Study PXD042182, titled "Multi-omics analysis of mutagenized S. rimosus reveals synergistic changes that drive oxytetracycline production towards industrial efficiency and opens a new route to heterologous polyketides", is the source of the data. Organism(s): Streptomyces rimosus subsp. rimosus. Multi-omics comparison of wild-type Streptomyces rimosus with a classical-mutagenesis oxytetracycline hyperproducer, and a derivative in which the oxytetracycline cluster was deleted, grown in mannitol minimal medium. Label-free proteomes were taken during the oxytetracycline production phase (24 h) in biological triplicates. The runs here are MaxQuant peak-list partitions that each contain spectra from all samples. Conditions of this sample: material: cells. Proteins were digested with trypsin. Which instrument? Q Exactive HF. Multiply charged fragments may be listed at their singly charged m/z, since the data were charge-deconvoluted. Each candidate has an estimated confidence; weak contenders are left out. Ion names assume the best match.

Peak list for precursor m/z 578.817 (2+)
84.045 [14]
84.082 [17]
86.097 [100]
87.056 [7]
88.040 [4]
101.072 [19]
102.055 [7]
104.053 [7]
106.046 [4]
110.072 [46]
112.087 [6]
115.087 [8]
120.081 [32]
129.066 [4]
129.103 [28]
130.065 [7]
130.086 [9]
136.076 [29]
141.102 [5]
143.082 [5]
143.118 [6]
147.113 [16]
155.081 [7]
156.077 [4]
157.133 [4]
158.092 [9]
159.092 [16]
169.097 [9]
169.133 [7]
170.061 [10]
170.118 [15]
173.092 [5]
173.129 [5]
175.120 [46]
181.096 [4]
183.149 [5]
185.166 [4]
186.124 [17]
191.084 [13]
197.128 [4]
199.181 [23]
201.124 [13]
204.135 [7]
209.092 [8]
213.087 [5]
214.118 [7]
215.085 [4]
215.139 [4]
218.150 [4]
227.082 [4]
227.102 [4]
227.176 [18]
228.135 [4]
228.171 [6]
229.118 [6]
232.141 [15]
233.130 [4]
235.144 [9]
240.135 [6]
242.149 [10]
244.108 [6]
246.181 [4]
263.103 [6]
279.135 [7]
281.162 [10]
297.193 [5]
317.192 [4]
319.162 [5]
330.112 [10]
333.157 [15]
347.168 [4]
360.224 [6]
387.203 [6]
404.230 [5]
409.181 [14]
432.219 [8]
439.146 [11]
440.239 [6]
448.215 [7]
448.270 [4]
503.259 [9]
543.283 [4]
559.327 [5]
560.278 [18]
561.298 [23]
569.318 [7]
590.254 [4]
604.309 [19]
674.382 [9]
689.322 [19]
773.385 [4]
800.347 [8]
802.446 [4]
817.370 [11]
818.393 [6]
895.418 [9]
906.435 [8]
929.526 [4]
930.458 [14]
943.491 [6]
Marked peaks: 84.045 imm Q-NH3 | 86.097 imm L/I | 88.040 imm D | 101.072 imm Q | 112.087 imm R-NH3 | 158.092 y(1)-NH3 | 175.120 y(1) | 199.181 a(2) | 227.176 b(2) | 232.141 y(2) | 347.168 y(3) | 590.254 y(5) | 689.322 y(6) | 800.347 y(7)-NH3 | 930.458 y(8)
Shortlist: {"LLIQVQDDGR": 0.99}
Modifications: none
Formula: C49H85N15O17
Calculated monoisotopic mass: 1155.6248 Da
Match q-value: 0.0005
Source protein: histidine kinase (nreB1, A0ABY3Z401)
Location: 354-363
Order not fixed by the main ion series: I3-Q4, Q6-D7